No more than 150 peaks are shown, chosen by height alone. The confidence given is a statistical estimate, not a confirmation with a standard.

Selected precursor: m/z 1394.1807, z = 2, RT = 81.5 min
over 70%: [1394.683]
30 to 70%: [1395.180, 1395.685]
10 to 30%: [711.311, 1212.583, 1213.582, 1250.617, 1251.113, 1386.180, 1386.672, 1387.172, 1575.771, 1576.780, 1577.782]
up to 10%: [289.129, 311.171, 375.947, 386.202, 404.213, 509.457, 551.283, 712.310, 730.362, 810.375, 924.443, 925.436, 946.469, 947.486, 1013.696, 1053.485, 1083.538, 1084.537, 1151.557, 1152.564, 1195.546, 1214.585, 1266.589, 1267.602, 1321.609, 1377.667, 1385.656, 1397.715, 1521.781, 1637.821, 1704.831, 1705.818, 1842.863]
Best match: C(cam)KPVNTFVHEPLVDVQNVC(cam)FQEK, probability 0.90
Mods: carbamidomethylation on C1 and carbamidomethylation on C19; Chemical formula: C123H191N33O37S2; Precursor error: -1.9 ppm; Matched intensity: 33%; Cleavages seen: 10 of 22; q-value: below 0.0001; Protein's organism: Homo sapiens; Order not shown by the fragments: C1-K2, P3-V8, P11-V13, V15-N17, Q21-K23
Annotated peaks:
m/z 289.129: b2+
m/z 311.171: PVN internal
m/z 386.202: y3-H2O+
m/z 404.213: y3+
m/z 551.283: y4+
m/z 711.311: y5+
m/z 712.310: y5+ M+1
m/z 810.375: y6+
m/z 946.469: b8+
m/z 1083.538: b9+
m/z 1084.537: b9+ M+1
m/z 1151.557: y9+
m/z 1152.564: y9+ M+1
m/z 1195.546: b10-NH3+
m/z 1212.583: b10+
m/z 1213.582: b10+ M+1
m/z 1214.585: b10+ M+2
m/z 1266.589: y10+
m/z 1267.602: y10+ M+1
m/z 1385.656: parent-NH3++
m/z 1521.781: b13+
m/z 1575.771: y13+
m/z 1576.780: y13+ M+1
m/z 1577.782: y13+ M+2
m/z 1704.831: y14+

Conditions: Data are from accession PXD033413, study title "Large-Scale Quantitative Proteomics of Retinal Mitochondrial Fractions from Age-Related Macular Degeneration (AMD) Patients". This sample is of Homo sapiens origin. The protein sample was treated with trypsin for digestion. Mass spectrometer used: Orbitrap Fusion Lumos.